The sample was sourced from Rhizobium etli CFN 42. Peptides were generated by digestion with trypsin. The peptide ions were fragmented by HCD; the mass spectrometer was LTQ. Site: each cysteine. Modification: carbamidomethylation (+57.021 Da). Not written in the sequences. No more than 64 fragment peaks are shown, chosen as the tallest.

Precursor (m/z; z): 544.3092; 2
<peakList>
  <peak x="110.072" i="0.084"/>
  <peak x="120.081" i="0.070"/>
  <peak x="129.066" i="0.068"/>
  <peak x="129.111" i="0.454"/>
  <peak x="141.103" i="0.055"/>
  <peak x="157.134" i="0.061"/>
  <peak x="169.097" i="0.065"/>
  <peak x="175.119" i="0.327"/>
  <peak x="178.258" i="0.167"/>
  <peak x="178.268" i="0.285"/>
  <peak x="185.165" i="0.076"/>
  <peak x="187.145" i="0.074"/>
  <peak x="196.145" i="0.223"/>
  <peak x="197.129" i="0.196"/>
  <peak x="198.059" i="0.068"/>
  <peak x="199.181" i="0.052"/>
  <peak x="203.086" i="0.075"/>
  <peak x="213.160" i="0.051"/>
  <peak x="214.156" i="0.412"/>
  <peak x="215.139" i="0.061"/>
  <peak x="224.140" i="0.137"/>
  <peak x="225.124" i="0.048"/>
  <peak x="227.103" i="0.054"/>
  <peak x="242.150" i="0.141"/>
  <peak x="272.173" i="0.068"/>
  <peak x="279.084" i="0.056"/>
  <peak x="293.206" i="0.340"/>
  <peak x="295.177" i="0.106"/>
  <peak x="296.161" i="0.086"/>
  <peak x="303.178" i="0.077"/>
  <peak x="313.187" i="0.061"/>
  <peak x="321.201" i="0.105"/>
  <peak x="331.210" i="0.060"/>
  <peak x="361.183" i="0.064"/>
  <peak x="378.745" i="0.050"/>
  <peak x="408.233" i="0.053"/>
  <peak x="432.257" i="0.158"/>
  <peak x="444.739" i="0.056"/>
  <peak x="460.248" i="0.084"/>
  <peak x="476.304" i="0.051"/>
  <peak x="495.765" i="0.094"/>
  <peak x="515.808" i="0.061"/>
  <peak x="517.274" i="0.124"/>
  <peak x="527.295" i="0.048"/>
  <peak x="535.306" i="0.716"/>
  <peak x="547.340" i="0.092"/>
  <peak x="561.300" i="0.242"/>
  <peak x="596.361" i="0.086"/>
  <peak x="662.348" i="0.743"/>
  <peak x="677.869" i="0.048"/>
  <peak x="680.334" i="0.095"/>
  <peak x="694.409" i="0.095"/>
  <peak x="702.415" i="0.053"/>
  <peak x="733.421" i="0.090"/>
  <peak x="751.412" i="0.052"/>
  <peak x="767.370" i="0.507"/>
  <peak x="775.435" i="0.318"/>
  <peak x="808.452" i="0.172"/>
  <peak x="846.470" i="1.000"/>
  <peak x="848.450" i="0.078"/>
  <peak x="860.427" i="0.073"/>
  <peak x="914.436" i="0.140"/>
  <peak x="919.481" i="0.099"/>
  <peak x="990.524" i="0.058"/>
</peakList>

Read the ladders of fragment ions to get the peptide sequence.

Precursor record: m/z 544.3092 | charge 2+ | neutral mass 1086.604 Da.

With water plus a proton (19.018) as the starting point, the y ladder from the C-terminus reads:
y1 175.119: +156.101 = R
y ion 331.210: +156.091 = a gap that could be R, or G + V
y ion 432.257: +101.047 = T
y ion 561.300: +129.043 = E
y ion 662.348: +101.048 = T
y ion 775.435: +113.087 = L/I
y ion 846.470: +71.035 = A
End of the y ladder to MH+: 241.14 = a gap that could be L/I + Q

The b ions, taken from the N-terminus, build up from a proton (1.007):
b2 242.150: +241.143 = a gap that could be L/I + Q
b3 313.187: +71.037 = A

So far the sequence reads [241.143]ALTET[156.091]R, with masses in place of the unread parts. Read L as L or I.

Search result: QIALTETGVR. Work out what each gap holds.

- QI: calculated 241.143, observed 241.143
- GV: calculated 156.090, observed 156.091
Whole peptide: calculated 1086.603 Da, measured 1086.604.

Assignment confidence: 0.99
Annotated peaks:
- y1, 175.12
- LT-CO internal, 187.15
- LT-H2O internal, 197.13
- a2, 214.16
- LT internal, 215.14
- b2-H2O, 224.14
- b2-NH3, 225.12
- b2, 242.15
- b3-H2O, 295.18
- b3-NH3, 296.16
- b3, 313.19
- y3, 331.21
- y4, 432.26
- precursor-H2O^2, 535.31
- y5, 561.30
- y6, 662.35
- y7, 775.44
- y8, 846.47